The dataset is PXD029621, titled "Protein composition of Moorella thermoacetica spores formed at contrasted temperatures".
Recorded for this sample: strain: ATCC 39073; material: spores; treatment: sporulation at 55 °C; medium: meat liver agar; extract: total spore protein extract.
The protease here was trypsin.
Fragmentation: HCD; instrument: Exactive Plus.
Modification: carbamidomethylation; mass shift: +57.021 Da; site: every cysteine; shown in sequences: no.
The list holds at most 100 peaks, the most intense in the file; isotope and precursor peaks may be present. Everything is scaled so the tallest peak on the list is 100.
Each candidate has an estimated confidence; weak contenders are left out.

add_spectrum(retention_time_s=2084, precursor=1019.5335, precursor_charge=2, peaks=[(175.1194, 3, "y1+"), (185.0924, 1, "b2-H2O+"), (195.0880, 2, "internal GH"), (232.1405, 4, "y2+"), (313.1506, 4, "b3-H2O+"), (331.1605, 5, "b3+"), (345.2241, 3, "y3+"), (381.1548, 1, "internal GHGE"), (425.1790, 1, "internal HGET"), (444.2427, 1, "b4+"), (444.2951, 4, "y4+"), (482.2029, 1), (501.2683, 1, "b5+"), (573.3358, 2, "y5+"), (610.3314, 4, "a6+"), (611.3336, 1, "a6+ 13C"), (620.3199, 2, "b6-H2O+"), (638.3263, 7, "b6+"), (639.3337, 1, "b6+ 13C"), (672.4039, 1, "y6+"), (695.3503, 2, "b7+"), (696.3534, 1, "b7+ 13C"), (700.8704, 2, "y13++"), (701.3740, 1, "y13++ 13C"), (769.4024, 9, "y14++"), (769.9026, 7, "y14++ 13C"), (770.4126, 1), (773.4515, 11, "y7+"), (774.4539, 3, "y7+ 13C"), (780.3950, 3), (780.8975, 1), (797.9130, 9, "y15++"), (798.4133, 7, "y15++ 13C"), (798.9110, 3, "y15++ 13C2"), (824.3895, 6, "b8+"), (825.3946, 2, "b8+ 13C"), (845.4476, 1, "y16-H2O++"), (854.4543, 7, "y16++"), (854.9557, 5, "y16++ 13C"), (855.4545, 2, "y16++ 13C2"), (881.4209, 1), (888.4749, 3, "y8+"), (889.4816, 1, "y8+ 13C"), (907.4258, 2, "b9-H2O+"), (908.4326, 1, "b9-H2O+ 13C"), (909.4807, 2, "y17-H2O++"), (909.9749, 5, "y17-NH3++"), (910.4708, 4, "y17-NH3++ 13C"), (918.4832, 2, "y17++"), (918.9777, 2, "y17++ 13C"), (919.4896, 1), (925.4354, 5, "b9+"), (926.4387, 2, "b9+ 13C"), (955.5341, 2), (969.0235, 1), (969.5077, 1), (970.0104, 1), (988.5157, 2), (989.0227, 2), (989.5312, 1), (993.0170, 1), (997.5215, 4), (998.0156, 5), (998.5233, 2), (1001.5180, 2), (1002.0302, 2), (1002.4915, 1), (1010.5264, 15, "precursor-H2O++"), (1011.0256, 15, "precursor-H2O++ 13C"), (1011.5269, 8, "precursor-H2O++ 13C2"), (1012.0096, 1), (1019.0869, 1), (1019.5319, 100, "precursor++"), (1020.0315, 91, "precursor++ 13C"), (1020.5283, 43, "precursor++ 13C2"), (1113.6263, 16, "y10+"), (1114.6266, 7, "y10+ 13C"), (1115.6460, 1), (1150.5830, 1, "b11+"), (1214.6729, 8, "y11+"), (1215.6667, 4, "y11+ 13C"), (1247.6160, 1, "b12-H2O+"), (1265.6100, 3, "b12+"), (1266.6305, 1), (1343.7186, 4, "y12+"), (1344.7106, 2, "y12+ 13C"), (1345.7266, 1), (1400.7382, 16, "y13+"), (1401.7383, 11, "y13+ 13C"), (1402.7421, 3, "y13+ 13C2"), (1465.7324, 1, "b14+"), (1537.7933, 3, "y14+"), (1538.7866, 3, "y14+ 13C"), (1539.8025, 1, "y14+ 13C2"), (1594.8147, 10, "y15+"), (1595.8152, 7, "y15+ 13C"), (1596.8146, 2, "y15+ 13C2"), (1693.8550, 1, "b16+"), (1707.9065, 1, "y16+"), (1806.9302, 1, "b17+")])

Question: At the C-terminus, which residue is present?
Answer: It is arginine (R).

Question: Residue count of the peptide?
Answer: A total of 19 residues.

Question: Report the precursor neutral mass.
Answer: Computed: 2037.052 Da. Method: (m/z − 1.00728) × 2.

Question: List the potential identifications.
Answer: {"TTQIGHGETPKDTVEVLGR": "confident, 99%"}

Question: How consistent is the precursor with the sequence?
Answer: The expected m/z is 1019.5318, making the error +1.7 ppm.